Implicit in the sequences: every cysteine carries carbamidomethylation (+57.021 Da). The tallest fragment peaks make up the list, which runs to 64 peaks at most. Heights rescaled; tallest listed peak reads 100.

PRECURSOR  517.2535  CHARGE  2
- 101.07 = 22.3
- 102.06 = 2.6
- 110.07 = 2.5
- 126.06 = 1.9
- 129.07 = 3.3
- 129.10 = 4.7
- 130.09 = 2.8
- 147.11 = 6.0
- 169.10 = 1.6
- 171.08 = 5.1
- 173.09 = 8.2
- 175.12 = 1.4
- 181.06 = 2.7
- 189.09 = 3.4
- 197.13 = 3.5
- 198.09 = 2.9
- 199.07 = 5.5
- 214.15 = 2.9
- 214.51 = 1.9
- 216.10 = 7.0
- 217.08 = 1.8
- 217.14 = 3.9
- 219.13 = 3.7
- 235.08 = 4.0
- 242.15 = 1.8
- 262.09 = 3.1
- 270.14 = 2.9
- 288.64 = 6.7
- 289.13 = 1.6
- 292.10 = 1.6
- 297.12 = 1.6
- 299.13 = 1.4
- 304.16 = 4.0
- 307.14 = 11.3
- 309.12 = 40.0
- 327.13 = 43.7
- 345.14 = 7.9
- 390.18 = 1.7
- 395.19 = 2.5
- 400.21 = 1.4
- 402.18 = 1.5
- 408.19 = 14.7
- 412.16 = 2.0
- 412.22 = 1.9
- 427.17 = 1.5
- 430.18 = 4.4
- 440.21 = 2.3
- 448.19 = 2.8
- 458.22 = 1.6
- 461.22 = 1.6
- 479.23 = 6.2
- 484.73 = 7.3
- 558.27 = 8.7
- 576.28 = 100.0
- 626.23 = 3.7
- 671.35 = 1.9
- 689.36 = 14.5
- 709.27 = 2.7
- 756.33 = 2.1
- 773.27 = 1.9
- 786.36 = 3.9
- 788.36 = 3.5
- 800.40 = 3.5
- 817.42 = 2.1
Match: ESQLPATCK 99%
Intensity explained: 72% | Cleavages seen: 7 of 8 | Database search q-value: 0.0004 | Precursor neutral mass: 1032.492 Da | Order not shown by the fragments: E1-S2
Assignments:
147.11  y(1)
307.14  y(2)
408.19  y(3)
479.23  y(4)
576.28  y(5)
288.64  y(5)(2+)
689.36  y(6)
817.42  y(7)
217.08  b(2)
345.14  b(3)
458.22  b(4)
129.10  y(1)-18
130.09  y(1)-17
289.13  y(2)-18
390.18  y(3)-18
461.22  y(4)-18
558.27  y(5)-18
671.35  y(6)-18
800.40  y(7)-17
400.21  y(7)-18(2+)
199.07  b(2)-18
327.13  b(3)-18
440.21  b(4)-18
102.06  a(1)
189.09  a(2)
169.10  PA internal
173.09  AT internal
198.09  SQ-18 internal
214.15  QL-28 internal
216.10  SQ internal
242.15  QL internal
262.09  TC internal
270.14  PAT internal
430.18  PATC internal
101.07  imm Q

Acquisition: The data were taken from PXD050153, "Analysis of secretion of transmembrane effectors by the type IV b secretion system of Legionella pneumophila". The sample derives from Legionella pneumophila. enzyme=trypsin. The mass spectrometer used was Q Exactive, with HCD as the fragmentation method.